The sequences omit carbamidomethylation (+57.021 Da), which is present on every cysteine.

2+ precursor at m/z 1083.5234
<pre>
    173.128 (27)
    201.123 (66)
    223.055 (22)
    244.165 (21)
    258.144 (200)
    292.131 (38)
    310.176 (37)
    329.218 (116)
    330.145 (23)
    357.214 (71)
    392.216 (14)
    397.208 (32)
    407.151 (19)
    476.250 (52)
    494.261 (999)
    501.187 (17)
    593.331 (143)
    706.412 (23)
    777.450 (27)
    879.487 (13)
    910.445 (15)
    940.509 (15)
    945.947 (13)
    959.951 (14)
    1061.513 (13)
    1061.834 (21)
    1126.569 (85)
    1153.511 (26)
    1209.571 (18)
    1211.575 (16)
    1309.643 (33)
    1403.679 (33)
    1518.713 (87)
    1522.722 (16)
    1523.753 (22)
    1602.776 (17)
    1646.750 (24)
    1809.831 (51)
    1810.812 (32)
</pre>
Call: SLGVYQDGGYGEYALVPSYK
How sure: 0.99
Close rivals: nothing close
Molecular formula: C100H144N22O32 | Explained intensity: 85% | Backbone bonds with an ion: 14 of 19 | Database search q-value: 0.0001 | Protein's organism: Nitrososphaera viennensis | Precursor neutral mass: 2165.032 Da
Annotated peaks:
- a2, 173.128
- b2, 201.123
- b3, 258.144
- internal-YQ, 292.131
- y2, 310.176
- a4, 329.218
- b4, 357.214
- y3, 397.208
- y4-H2O, 476.250
- y4, 494.261
- y5, 593.331
- y6, 706.412
- y7, 777.450
- y8, 940.509
- y17-H2O++, 945.947
- y10, 1126.569
- y13, 1403.679
- y14, 1518.713
- y15, 1646.750
- y16, 1809.831

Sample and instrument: Source organism: Nitrososphaera viennensis EN76. Experimental condition: strain: EN76; material: cells; treatment: copper limitation (TETA chelator); time: 13 days; extract: TRIzol protein extract. Digested with trypsin. Data acquired on Q Exactive Plus. Where isotope peaks gave a fragment's charge, it was converted to its singly charged m/z.